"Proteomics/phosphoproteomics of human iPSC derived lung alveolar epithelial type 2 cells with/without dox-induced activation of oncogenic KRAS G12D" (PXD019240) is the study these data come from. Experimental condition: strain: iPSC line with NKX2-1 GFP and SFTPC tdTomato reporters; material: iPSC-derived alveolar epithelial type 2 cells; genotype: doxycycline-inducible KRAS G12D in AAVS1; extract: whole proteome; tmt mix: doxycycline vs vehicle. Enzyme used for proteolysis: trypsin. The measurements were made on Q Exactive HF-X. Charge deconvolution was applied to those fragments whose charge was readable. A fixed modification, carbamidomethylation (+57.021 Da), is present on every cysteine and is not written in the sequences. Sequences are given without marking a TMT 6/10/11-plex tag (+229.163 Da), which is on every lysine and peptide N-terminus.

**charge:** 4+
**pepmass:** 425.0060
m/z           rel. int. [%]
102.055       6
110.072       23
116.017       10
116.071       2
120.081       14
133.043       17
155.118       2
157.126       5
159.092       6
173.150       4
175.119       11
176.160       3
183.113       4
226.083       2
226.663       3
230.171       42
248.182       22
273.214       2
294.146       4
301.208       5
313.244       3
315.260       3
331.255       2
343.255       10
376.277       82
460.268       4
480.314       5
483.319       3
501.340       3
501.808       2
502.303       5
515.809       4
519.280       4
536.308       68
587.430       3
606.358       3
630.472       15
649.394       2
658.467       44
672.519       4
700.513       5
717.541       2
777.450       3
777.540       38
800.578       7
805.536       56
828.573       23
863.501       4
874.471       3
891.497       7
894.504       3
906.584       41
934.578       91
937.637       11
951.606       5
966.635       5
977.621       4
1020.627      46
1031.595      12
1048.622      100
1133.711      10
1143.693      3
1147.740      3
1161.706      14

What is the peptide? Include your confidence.
AKFENLCK (almost certain, 99%)

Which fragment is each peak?
imm E 102.055; imm F 120.081; imm C(cam) 133.043; cleaved tag 230.171; a1 273.214; b1 301.208; y1 376.277; b5-18^2 515.809; y2-17 519.280; y2 536.308; a2 630.472; y3 649.394; b2 658.467; a3 777.540; b3 805.536; y5-18 874.471; a4 906.584; b4 934.578; a5 1020.627; b5-17 1031.595; b5 1048.622; a6 1133.711; b6-18 1143.693; b6 1161.706

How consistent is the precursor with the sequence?
Calculated m/z 425.0060 implies an error of -0.1 ppm.

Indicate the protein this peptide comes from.
Heat shock protein HSP 90-beta (HSP90AB1, P08238), residues 558 to 565 (shared; other genes: 1).

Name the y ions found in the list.
y1, y2 and y3.